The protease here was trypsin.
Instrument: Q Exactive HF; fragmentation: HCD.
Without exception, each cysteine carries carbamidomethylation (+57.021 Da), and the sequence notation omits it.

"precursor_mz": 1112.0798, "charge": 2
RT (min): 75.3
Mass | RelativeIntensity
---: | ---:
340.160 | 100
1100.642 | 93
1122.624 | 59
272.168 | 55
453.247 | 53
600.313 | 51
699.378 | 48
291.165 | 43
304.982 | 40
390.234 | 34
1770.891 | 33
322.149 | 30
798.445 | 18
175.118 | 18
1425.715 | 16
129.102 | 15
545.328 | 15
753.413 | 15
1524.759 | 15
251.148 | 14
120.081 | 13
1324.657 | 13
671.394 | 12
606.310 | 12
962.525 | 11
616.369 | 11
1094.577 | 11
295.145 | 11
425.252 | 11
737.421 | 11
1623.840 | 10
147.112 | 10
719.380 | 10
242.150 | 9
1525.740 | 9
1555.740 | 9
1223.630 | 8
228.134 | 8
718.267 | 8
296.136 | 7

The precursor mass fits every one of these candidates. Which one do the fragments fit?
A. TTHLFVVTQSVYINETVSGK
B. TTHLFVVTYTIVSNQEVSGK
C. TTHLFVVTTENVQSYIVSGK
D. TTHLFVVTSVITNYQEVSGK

C fits best. b and y ion matches: 11 for A, 11 for B, 14 for C and 11 for D.

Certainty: 99%
Ion assignments: y1 147.112, y3 291.165, y4 390.234, y7 753.413, y10 1094.577, y11 1223.630, y12 1324.657, y13 1425.715, y14 1524.759, y15 1623.840, y16 1770.891, b3 340.160, b4 453.247, b5 600.313, b6 699.378, b7 798.445, y1-H2O 129.102, y9-H2O 962.525, b3-H2O 322.149, internal VQ 228.134, internal HL 251.148, imm F 120.081